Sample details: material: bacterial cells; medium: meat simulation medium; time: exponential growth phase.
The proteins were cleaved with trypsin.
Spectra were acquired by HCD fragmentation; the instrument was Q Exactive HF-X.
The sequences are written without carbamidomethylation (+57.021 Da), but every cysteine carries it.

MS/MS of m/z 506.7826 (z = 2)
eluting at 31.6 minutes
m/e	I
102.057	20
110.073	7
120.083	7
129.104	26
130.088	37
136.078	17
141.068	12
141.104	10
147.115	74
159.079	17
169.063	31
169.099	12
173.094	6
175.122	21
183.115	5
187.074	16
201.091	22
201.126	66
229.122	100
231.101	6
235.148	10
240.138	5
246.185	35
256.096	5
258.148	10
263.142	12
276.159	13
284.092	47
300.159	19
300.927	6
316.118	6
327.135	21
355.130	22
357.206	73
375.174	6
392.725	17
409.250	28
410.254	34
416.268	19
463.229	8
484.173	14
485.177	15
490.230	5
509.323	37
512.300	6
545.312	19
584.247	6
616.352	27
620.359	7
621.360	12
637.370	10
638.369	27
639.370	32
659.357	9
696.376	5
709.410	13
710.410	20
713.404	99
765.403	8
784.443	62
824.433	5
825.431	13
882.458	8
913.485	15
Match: VEAPAEIQR (high)
Modified residues: none
Protein match: ABC transporter ATP-binding protein (oppD, A0A1D2K3E4)
Protein positions: 329-337
Neutral mass: 1011.551 Da
Fragment matches: 229.122 b2, 713.404 y6, 357.206 y6 2+, 201.126 a2, 784.443 y7, 616.352 y5, 175.122 y1, 102.057 E immonium, 300.159 b3, 545.312 y4, 416.268 y3, 392.725 y7 2+, 913.485 y8, 240.138 APA internal, 696.376 y6-NH3